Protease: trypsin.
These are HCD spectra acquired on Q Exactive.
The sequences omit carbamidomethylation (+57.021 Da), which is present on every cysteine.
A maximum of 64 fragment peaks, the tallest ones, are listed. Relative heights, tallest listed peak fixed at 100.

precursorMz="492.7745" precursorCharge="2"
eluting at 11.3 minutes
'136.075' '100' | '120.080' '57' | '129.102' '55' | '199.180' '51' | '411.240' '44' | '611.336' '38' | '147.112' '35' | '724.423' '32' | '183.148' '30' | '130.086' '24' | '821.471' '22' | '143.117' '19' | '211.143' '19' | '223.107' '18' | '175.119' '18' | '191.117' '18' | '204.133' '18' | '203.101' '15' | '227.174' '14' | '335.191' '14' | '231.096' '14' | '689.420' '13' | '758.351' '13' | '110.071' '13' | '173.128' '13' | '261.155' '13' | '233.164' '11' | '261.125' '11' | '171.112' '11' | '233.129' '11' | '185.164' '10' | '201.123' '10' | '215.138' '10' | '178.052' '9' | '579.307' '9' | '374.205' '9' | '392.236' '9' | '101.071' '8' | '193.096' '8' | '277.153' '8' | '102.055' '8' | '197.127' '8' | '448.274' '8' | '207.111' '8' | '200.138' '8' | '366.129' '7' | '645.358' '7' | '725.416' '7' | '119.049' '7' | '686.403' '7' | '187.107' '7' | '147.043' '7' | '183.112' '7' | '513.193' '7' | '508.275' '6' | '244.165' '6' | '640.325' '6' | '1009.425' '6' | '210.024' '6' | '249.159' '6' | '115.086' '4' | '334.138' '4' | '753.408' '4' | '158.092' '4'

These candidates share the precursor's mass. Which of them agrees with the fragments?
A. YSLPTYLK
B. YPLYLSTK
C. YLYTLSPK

B, i.e. YPLYLSTK.

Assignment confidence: almost certain, 99%
Labelled peaks: y(1)-H2O = 129.102, y(1)-NH3 = 130.086, imm. Y = 136.075, y(1) = 147.112, a(2) = 233.129, b(2) = 261.125, y(3) = 335.191, b(3) = 374.205, y(7)++ = 411.240, y(4) = 448.274, y(5) = 611.336, y(6) = 724.423, y(7) = 821.471